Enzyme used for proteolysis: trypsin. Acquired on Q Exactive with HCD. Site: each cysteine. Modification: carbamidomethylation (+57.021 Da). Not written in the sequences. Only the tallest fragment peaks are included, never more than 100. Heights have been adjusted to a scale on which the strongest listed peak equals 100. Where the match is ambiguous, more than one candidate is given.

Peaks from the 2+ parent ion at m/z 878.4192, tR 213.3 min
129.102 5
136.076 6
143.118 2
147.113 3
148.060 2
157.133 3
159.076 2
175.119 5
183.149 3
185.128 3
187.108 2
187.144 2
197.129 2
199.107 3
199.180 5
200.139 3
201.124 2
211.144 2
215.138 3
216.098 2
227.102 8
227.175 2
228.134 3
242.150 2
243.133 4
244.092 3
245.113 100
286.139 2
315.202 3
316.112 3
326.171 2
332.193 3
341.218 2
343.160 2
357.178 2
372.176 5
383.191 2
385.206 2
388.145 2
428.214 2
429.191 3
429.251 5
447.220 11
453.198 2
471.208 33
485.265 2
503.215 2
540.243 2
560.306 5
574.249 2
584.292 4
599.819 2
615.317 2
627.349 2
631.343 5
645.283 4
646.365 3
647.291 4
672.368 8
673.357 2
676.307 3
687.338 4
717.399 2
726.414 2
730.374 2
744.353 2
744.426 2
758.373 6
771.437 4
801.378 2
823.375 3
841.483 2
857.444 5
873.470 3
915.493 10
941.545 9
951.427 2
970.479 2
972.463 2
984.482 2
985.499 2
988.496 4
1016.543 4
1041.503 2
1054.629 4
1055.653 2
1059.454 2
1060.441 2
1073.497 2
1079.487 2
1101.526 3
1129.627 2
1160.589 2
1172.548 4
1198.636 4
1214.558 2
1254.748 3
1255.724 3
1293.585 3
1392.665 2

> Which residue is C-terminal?
E = glutamate.

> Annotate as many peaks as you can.
m/z 148.060: y1 +E
m/z 245.113: y2 +P
m/z 471.208: y4 +PE
m/z 584.292: y5 +I
m/z 243.133: b2 +IE
m/z 372.176: b3 +E
m/z 485.265: b4 +L
m/z 687.338: b6 +MA
m/z 758.373: b7 +A
m/z 857.444: b8 +V
m/z 972.463: b9 +D
m/z 1172.548: b11 +EA
m/z 227.102: y2-H2O
m/z 453.198: y4-H2O
m/z 215.138: a2
m/z 157.133: AI-CO internal
m/z 183.149: IP-CO internal
m/z 185.128: AI internal
m/z 211.144: IP internal
m/z 242.150: AAV internal
m/z 286.139: AVD internal
m/z 316.112: DEA internal
m/z 357.178: AAVD internal
m/z 503.215: EELM internal

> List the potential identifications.
IEELMAAVDEAIPEPE
Conf.: almost certain

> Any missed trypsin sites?
None present.

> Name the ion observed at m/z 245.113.
The m/z 245.113 peak is y2, meaning the last 2 residues (PE), charge 1+.